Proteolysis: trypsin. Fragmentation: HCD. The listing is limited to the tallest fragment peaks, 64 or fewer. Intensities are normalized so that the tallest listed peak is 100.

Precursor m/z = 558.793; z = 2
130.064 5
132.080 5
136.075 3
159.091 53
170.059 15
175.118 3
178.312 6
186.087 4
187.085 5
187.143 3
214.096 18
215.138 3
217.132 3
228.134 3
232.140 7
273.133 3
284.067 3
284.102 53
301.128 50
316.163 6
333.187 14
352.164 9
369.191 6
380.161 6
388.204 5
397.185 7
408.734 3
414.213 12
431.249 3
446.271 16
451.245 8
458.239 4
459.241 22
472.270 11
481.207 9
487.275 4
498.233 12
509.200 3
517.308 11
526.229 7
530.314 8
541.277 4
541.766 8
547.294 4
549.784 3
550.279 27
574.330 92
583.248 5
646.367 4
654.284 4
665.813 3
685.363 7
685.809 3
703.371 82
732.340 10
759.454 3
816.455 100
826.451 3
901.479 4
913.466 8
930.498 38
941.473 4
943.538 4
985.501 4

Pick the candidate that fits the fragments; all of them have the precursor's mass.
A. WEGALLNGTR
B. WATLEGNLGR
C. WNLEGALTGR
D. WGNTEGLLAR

C

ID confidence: confident
Marked peaks: 175.118 = y_1+; 232.140 = y_2+; 333.187 = y_3+; 446.271 = y_4+; 517.308 = y_5+; 574.330 = y_6+; 703.371 = y_7+; 816.455 = y_8+; 408.734 = y_8++; 930.498 = y_9+; 301.128 = b_2+; 414.213 = b_3+; 316.163 = y_3-NH3+; 685.363 = y_7-H2O+; 913.466 = y_9-NH3+; 284.102 = b_2-NH3+; 397.185 = b_3-NH3+; 526.229 = b_4-NH3+; 583.248 = b_5-NH3+; 654.284 = b_6-NH3+; 273.133 = a_2+; 549.784 = precursor-H2O++; 550.279 = precursor-NH3++; 187.143 = LT-CO internal; 215.138 = LT internal; 228.134 = NL internal; 159.091 = imm W